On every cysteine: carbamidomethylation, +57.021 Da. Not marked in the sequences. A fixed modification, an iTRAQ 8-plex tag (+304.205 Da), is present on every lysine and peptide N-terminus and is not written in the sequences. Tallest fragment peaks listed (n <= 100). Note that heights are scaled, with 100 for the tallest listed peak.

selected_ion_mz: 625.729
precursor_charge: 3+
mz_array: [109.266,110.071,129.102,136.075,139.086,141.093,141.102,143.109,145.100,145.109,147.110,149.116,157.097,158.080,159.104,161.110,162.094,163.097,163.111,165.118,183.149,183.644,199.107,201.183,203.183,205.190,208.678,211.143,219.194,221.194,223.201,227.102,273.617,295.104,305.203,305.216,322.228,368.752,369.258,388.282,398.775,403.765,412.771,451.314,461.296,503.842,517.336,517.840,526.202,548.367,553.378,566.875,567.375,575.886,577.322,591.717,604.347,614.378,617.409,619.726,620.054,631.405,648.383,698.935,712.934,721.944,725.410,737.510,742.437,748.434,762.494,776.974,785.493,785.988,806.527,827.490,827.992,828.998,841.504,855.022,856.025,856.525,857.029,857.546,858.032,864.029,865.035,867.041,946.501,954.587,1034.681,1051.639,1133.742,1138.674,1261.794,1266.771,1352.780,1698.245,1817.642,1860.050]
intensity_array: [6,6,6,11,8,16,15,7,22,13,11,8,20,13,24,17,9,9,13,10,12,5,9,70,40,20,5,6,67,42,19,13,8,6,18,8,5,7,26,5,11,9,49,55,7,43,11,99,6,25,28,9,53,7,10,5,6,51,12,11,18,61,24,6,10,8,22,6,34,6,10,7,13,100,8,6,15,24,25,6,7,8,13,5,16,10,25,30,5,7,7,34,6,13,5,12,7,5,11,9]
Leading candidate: KSPLVQYK
Match probability: 0.99
Not ruled out: -
Mods: only the fixed ones | Calculated monoisotopic mass: 1874.1757 Da | Precursor neutral mass: 1874.165 Da
Peak labels: [(136.075, "Y immonium"), (305.216, "intact tag"), (369.258, "b1++"), (403.765, "b2-H2O++"), (412.771, "b2++"), (451.314, "y1"), (461.296, "b3++"), (517.840, "b4++"), (567.375, "b5++"), (614.378, "y2"), (619.726, "parent-H2O+++"), (620.054, "parent-NH3+++"), (631.405, "b6++"), (712.934, "b7++"), (725.410, "y3-NH3"), (737.510, "b1"), (742.437, "y3"), (806.527, "b2-H2O"), (841.504, "y4"), (954.587, "y5"), (1034.681, "b4"), (1051.639, "y6"), (1133.742, "b5"), (1138.674, "y7"), (1261.794, "b6")]

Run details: The sample analysed here came from Phaeodactylum tricornutum. Conditions of this sample: material: cells; fraction: fraction 3. Acquisition was done on LTQ Orbitrap Velos.